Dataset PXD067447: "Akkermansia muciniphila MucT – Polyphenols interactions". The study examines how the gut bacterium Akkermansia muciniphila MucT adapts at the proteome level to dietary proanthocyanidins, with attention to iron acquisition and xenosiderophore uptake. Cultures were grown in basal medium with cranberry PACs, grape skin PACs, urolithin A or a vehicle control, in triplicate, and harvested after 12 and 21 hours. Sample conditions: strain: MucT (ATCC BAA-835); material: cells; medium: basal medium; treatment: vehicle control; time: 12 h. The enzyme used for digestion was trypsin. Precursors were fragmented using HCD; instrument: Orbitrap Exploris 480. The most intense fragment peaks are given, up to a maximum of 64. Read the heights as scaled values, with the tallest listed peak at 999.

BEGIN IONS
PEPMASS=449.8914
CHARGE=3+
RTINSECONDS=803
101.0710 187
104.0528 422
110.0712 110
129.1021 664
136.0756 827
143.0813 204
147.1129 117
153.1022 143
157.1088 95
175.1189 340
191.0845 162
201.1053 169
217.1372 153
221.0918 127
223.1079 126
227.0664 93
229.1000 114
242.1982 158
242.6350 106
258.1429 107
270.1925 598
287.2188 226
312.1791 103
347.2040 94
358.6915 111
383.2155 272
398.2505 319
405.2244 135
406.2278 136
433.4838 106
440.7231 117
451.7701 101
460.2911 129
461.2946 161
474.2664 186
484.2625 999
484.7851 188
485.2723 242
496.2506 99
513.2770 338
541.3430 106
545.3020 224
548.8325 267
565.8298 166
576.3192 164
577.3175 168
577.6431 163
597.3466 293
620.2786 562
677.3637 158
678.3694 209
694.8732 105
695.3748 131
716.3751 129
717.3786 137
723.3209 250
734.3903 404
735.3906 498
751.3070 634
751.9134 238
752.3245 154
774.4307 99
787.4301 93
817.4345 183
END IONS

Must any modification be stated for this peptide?
The answer is no.

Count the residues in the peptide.
It has 11 residues.

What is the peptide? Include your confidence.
{"NRYEGMITAHR": "high"}

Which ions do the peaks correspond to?
104.05: M immonium
110.07: H immonium
136.08: Y immonium
157.11: y1-18
175.12: y1
242.64: y4^2
312.18: y2
383.22: y3
484.26: y4
597.35: y5
620.28: b5